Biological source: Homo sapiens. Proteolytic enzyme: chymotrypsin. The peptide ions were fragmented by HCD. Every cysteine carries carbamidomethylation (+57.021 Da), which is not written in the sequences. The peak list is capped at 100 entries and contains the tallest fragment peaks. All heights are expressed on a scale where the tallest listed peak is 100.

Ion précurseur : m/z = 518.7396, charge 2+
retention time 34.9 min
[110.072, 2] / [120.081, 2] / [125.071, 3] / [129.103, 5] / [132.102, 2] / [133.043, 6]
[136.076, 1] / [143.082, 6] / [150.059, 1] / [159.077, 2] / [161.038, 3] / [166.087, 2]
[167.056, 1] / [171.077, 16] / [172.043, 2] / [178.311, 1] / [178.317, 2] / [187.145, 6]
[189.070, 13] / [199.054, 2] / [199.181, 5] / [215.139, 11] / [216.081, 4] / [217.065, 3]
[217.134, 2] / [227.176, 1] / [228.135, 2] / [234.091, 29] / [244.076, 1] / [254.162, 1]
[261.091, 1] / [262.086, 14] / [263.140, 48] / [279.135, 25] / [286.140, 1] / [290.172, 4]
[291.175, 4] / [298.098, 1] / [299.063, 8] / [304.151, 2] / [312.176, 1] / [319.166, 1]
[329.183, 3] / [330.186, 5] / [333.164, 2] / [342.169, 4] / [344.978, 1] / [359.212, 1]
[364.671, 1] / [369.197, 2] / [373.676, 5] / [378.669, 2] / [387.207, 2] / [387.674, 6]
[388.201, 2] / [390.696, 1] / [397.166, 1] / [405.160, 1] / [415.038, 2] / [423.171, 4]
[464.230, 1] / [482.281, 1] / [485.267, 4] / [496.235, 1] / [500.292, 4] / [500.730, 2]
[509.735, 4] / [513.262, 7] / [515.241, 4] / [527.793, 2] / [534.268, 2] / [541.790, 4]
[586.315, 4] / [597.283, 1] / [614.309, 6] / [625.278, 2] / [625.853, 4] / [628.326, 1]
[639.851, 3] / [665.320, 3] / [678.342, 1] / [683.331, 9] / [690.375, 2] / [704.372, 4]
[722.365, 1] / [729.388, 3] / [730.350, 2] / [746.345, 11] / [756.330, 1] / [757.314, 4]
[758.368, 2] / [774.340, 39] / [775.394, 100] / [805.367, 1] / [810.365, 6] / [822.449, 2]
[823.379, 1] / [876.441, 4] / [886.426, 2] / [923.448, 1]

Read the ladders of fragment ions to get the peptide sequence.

At charge 2+, a precursor m/z of 518.7396 gives a neutral mass of 1035.465 Da.

y ions in order from the C-terminus, measured from water plus a proton (19.018):
y1 166.087: +147.069 = F
y2 263.140: +97.053 = P
y3 423.171: +160.031 = C(+57.02)
y5 678.342: +255.171 = possibly R + V (order not shown)
y6 775.394: +97.052 = P
y7 876.441: +101.047 = T
From the last y ion to the intact peptide (MH+): 160.03 = C(+57.02)

The b ladder begins at 1.007 (a proton) and is read from the N-terminus:
b2 262.086: +261.079 = possibly C(+57.02) + T, or M(+15.99) + N (order not shown)
b4 515.241: +253.155 = possibly P + R (order not shown)
b5 614.309: +99.068 = V
b6 774.340: +160.031 = C(+57.02)
From the last b ion up to MH+ less water: 244.12 = possibly F + P, or L/I + M (order not shown)

Across the two ladders, b 515.241 to the complement of y 678.342: 156.10 = R

CTPRVCPF is the matched peptide, and its calculated mass is 1035.463 Da.

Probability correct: 99%
Annotation: 120.081 -> imm(F), 133.043 -> a1, 166.087 -> y1, 234.091 -> a2, 244.076 -> b2-18, 254.162 -> internal PR, 262.086 -> b2, 263.140 -> y2, 378.669 -> b6-18^2, 387.674 -> b6^2, 388.201 -> y6^2, 405.160 -> y3-18, 423.171 -> y3, 509.735 -> prec-18^2, 513.262 -> internal PRVC, 515.241 -> b4, 586.315 -> a5, 597.283 -> b5-17, 614.309 -> b5, 678.342 -> y5, 746.345 -> a6, 756.330 -> b6-18, 757.314 -> b6-17, 758.368 -> y6-17, 774.340 -> b6, 775.394 -> y6, 876.441 -> y7